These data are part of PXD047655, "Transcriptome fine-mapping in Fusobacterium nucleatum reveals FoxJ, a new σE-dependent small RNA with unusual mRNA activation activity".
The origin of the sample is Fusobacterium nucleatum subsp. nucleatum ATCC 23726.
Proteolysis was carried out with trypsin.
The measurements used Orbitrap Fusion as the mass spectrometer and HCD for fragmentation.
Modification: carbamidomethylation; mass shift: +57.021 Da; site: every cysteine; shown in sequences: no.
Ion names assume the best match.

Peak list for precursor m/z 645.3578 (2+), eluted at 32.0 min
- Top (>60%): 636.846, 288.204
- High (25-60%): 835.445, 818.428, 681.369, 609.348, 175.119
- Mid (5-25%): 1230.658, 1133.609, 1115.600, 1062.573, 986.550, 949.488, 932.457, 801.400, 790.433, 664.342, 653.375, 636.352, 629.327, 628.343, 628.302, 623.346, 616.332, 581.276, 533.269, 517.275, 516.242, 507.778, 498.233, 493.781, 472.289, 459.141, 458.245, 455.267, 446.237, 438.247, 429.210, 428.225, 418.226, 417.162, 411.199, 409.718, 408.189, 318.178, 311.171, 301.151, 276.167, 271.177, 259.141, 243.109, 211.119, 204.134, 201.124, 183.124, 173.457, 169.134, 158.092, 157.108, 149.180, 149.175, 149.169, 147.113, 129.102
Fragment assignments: 175.12 y1 | 276.17 y2 | 472.29 y4 | 609.35 y5 | 835.45 y7 | 418.23 y7++ | 949.49 y8 | 1062.57 y9 | 1133.61 y10 | 681.37 b6 | 818.43 b7 | 409.72 b7++ | 458.25 b8++ | 507.78 b9++ | 1115.60 b10 | 157.11 y1-H2O | 158.09 y1-NH3 | 259.14 y2-NH3 | 932.46 y8-NH3 | 211.12 b2-NH3 | 438.25 b4-NH3 | 664.34 b6-NH3 | 801.40 b7-NH3 | 653.38 a6 | 790.43 a7 | 636.35 parent-H2O++ | 636.85 parent-NH3++ | 201.12 int VT
Interpretation: RALNPEHPVTR
Reliability: high
Precursor error: +0.8 ppm
Share of listed intensity explained: 55%
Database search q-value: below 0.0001
Source protein: Pyruvate synthase (nifJ, D5RDA3)
Location: 208-218
Residues whose order the peaks leave open: P5-E6